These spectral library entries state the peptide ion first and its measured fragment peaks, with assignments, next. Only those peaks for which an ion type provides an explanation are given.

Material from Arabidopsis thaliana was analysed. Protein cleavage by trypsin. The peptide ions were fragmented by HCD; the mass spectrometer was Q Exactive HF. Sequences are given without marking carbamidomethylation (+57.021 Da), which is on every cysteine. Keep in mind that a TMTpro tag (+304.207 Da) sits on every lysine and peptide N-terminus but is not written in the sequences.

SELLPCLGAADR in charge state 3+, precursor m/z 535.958
102.055;13 [imm E] 158.092;9 [y1-NH3] 175.119;56 [y1]
305.214;34 [intact tag] 392.247;15 [b1] 430.209;12 [y8 2+]
432.220;6 [y4] 489.242;49 [y5] 493.295;11 [a2]
503.278;6 [b2-H2O] 521.290;100 [b2] 602.326;42 [y6]
606.379;21 [a3] 634.373;98 [b3] 719.467;6 [a4]
745.337;6 [y7-NH3] 747.458;26 [b4] 762.357;42 [y7]
859.408;60 [y8]
Confidence: 0.99

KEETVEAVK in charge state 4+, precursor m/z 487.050
102.056;24 [imm E] 305.214;21 [intact tag] 369.262;9 [b1 2+]
433.784;13 [b2 2+] 451.320;100 [y1] 498.305;24 [b3 2+]
539.824;20 [b4-H2O 2+] 548.829;44 [b4 2+] 550.389;18 [y2]
598.363;19 [b5 2+] 621.427;9 [y3] 662.884;26 [b6 2+]
698.403;5 [b7 2+] 750.468;4 [y4]
Confidence: 0.99